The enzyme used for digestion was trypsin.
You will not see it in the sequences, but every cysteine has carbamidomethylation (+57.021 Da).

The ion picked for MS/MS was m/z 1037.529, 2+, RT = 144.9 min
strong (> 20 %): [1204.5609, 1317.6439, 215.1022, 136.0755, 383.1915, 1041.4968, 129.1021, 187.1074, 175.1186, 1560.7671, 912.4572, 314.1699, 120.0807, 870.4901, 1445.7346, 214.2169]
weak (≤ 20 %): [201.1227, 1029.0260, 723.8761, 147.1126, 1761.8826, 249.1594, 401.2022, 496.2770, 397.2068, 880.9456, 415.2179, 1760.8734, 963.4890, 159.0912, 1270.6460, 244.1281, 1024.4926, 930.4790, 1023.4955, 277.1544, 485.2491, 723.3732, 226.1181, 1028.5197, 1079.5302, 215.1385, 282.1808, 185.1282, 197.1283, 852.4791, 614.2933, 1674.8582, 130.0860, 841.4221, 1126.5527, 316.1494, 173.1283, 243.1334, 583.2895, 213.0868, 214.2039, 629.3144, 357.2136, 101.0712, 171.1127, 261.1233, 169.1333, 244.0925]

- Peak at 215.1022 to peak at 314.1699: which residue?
  The match is valine (V): gap 99.0677, residue mass 99.0684.

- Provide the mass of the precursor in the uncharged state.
  The value is 2073.043 Da, the product of (m/z − 1.00728) and 2.

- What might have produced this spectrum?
  DVVSLDKLYEANLEYFR
Chance of being right: 99%

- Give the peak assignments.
  - imm(F), 120.0807
- imm(Y), 136.0755
- internal-SL-CO, 173.1283
- y1, 175.1186
- a2, 187.1074
- internal-SL, 201.1227
- b2, 215.1022
- internal-LE-CO, 215.1385
- internal-LE, 243.1334
- internal-DK, 244.1281
- internal-LY-CO, 249.1594
- internal-LY, 277.1544
- b3, 314.1699
- internal-SLD, 316.1494
- internal-LDK, 357.2136
- b4-H2O, 383.1915
- b4, 401.2022
- internal-VSLD, 415.2179
- y3, 485.2491
- b5-H2O, 496.2770
- y4, 614.2933
- b6, 629.3144
- y11^2, 723.3732
- y11^2 M+1, 723.8761
- y6, 841.4221
- b8-H2O, 852.4791
- b8, 870.4901
- y14^2, 880.9456
- y7, 912.4572
- y15^2, 930.4790
- y8-H2O, 1023.4955
- y8-H2O M+1, 1024.4926
- precursor-H2O^2, 1028.5197
- precursor-H2O^2 M+1, 1029.0260
- y8, 1041.4968
- y9, 1204.5609
- y10, 1317.6439
- y11, 1445.7346
- y12, 1560.7671
- y14, 1760.8734
- y14 M+1, 1761.8826

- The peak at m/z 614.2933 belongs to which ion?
  At m/z 614.2933: y4, corresponding to the last 4 residues (EYFR), charge 1+.

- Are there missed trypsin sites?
  Yes; the enzyme missed 1, after K7.

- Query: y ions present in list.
  y1, y3, y4, y6, y7, y8, y9, y10, y11, y12, y14 and y15.

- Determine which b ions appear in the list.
  b2, b3, b4, b6 and b8.